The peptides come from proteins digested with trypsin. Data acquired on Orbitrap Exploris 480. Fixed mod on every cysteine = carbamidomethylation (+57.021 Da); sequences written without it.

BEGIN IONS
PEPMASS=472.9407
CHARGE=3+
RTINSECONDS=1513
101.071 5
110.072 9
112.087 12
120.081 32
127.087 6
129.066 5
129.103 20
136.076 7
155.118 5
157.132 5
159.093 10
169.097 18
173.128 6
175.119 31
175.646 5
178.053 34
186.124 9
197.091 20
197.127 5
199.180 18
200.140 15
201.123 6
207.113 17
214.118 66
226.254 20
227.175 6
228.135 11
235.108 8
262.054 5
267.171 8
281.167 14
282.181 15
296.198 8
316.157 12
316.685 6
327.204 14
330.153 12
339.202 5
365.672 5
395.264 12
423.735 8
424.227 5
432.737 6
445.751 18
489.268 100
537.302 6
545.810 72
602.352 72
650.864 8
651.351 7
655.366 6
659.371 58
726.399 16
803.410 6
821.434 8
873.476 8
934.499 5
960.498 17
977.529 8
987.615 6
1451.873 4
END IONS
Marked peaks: {"y1": 175.12, "y7²⁺": 445.75, "y8": 977.53, "y8²⁺": 489.27, "y9²⁺": 545.81, "y10²⁺": 602.35, "y11²⁺": 659.37, "b2": 214.12, "b3": 327.20, "y5-NH3": 655.37, "y6-NH3": 726.40, "y7-NH3": 873.48, "y8-NH3": 960.50, "y9-NH3²⁺": 537.30, "y11-NH3²⁺": 650.86, "b2-NH3": 197.09, "a2": 186.12, "int(IS-CO)": 173.13, "int(LI-CO)": 199.18, "int(NL-CO)": 200.14, "int(IS)": 201.12, "int(SF-CO)": 207.11, "int(LI)": 227.18, "int(NL)": 228.14, "int(SF)": 235.11, "R-NH3 immonium": 112.09, "F immonium": 120.08}
Candidates, best first:
- VNLISFANNLRR (prob. 0.99)
Formula: C62H105N21O17; Theoretical neutral mass: 1415.7997 Da; Precursor error: +0.4 ppm; Explained intensity: 68%; Cleavages seen: 6 of 11; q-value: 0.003; Observed mass: 1415.800 Da